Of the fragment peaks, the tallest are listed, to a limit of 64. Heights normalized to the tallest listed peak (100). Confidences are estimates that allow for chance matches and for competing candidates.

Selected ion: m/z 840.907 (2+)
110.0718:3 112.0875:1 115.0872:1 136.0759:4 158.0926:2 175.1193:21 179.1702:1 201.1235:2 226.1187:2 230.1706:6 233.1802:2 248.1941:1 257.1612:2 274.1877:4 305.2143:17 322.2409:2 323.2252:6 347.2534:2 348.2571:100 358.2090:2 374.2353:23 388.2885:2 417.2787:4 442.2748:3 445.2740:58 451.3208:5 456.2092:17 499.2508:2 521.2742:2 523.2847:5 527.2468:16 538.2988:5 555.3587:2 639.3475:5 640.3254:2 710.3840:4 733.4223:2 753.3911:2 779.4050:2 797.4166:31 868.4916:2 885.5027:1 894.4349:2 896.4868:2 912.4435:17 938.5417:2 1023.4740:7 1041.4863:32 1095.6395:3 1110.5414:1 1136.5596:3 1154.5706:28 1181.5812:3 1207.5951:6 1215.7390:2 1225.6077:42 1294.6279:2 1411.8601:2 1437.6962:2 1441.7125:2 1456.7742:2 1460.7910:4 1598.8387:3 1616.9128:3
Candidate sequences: {"[TMTpro]-C[Trioxidation]AIEDSATYTVR": 0.90}
Chemical formula: C63[13C]7H114N16[15N]2O27S
Intensity explained: 51%
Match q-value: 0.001
Protein: Myomesin-3 (MYOM3, Q5VTT5)
Protein positions: 220-231
Organism: Homo sapiens
Order not shown by the fragments: Y9-T10
Annotation:
- 112.0875: imm. R-NH3
- 136.0759: imm. Y
- 158.0926: y_1-NH3
- 175.1193: y_1
- 201.1235: internal TV
- 257.1612: y_2-NH3
- 274.1877: y_2
- 305.2143: whole tag
- 358.2090: y_3-NH3
- 456.2092: b_1
- 499.2508: a_2
- 521.2742: y_4-NH3
- 527.2468: b_2
- 538.2988: y_4
- 639.3475: y_5
- 640.3254: b_3
- 710.3840: y_6
- 779.4050: y_7-H2O
- 797.4166: y_7
- 894.4349: y_8-H2O
- 912.4435: y_8
- 1023.4740: y_9-H2O
- 1041.4863: y_9
- 1136.5596: y_10-H2O
- 1154.5706: y_10
- 1207.5951: y_11-H2O
- 1225.6077: y_11

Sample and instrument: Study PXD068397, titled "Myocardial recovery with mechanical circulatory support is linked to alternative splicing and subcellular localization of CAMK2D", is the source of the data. Sample organism: Homo sapiens. Enzyme: trypsin. Instrument used: Q Exactive HF-X. Peaks come from MaxQuant's processed lists, in which most multiply charged fragments are given as 1+.